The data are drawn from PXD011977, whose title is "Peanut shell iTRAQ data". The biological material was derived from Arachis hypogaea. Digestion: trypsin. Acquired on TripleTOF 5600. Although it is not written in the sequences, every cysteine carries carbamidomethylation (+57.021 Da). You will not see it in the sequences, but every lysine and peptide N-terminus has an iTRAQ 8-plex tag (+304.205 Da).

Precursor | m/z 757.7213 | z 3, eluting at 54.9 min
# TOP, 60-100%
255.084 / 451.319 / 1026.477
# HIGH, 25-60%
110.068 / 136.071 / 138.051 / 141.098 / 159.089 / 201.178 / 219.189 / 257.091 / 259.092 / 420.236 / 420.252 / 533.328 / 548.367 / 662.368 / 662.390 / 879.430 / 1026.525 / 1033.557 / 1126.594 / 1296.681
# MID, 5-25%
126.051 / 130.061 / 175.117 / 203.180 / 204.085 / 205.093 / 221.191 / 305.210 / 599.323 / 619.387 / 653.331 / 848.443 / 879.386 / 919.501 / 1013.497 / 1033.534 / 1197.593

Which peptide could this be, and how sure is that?
1) DIEWANLVFGFEQENR (prob. 0.99)

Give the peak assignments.
y8 1026.477 | b3 662.368 | imm. W 159.089 | b1 420.236 | b2 533.328 | y7 879.386 | b4 848.443 | b5 919.501 | b6 1033.534 | y1 175.117

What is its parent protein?
Phospholipid scramblase (Ahy_B04g069229, A0A444ZC11), residues 150 to 165; it is shared, with other genes numbering 1.